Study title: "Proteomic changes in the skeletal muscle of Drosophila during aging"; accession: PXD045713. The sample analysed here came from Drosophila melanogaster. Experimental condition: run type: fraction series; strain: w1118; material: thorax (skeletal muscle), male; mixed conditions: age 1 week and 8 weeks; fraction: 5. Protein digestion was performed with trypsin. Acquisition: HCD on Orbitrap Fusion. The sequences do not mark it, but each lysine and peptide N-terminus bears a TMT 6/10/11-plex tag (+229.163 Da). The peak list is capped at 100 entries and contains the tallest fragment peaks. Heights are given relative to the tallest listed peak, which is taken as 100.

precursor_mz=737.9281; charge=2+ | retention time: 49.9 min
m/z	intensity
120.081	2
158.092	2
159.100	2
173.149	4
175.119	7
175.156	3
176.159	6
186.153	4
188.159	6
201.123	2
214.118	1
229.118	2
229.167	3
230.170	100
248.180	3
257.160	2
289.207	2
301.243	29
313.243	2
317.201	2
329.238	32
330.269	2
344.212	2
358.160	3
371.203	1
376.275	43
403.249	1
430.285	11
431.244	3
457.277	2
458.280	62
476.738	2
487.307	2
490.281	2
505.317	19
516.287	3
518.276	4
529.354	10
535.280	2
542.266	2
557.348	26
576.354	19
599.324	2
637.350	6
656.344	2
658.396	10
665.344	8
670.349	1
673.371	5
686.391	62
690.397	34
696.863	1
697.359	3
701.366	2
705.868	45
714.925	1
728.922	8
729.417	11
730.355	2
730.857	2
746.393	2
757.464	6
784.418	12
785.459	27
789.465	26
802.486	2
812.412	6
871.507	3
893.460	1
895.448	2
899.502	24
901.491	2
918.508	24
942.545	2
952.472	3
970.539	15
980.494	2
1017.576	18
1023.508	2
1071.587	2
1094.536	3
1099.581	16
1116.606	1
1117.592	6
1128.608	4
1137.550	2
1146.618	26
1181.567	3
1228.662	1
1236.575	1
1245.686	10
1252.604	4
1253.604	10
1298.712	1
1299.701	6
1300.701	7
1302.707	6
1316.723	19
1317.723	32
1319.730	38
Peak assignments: 376.275 y1 +K; 505.317 y2 +E; 576.354 y3 +A; 690.397 y4 +N; 789.465 y5 +V; 918.508 y6 +E; 1017.576 y7 +V; 1146.618 y8 +E; 329.238 b1 +V; 458.280 b2 +E; 557.348 b3 +V; 686.391 b4 +E; 785.459 b5 +V; 899.502 b6 +N; 970.539 b7 +A; 1099.581 b8 +E; 487.307 y2-H2O; 673.371 y4-NH3; 1128.608 y8-H2O; 301.243 a1; 430.285 a2; 529.354 a3; 658.396 a4; 757.464 a5; 871.507 a6; 942.545 a7; 1071.587 a8; 728.922 parent-H2O^2; 729.417 parent-NH3^2; 201.123 int EV-CO; 214.118 int VN; 229.118 int EV; 358.160 int EVE; 230.170 tag ion
Plausible peptides:
#1 VEVEVNAEK 0.99
Modifications: only the fixed ones; Explained intensity: 67%; Bond coverage: 8 of 8; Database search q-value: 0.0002; Protein: TBC1 domain family member 30 (blobby, A0A0B4LH08); Organism: Drosophila melanogaster; Measured neutral mass: 1473.842 Da; Order taken from the database: none